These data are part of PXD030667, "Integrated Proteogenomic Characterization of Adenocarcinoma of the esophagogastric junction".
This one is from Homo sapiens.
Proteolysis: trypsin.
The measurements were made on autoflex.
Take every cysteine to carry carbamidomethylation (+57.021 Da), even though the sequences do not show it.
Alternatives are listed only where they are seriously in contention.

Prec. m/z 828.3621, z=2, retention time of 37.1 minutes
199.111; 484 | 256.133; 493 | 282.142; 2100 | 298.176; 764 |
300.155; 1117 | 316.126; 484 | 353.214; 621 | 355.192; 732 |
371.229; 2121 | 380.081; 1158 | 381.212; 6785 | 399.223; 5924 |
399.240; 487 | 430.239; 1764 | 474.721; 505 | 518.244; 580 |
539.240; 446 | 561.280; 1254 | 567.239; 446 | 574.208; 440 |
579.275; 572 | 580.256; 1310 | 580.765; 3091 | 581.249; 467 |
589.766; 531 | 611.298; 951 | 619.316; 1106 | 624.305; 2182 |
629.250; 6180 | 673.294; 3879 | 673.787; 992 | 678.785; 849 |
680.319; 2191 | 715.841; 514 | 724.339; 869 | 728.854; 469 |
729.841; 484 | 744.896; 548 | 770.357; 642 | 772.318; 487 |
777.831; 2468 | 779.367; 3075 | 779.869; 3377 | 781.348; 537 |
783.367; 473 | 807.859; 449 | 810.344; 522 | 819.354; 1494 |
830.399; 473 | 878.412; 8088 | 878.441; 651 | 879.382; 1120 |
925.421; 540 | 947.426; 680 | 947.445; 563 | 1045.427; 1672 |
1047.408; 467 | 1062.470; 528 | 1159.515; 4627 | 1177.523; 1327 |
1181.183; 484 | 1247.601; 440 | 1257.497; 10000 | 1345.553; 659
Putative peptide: TPTVPDS(ph)PGYMGPTR
Estimated probability: 99%
Could also be: nothing close
Mods: phosphorylation on S7 | Matched intensity: 70% | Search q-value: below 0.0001 | Source protein: Protein MTSS 2 (MTSS2, Q765P7) | Organism: Homo sapiens | Residues whose order the peaks leave open: P5-D6, P8-G9, G12-R15
Explained peaks: 430.239 -> y4, 561.280 -> y5, 724.339 -> y6, 878.412 -> y8, 1045.427 -> y9, 1257.497 -> y11, 629.250 -> y11(2+), 678.785 -> y12(2+), 777.831 -> y14(2+), 199.111 -> b2, 300.155 -> b3, 399.223 -> b4, 611.298 -> b6, 947.445 -> y9-98, 1062.470 -> y10-98, 1159.515 -> y11-98, 580.256 -> y11-98(2+), 728.854 -> y14-98(2+), 282.142 -> b3-18, 381.212 -> b4-18, 680.319 -> b7-98, 371.229 -> a4, 779.367 -> p-98(2+), 819.354 -> p-18(2+), 298.176 -> int PTV, 779.869 -> p-98(2+) isotope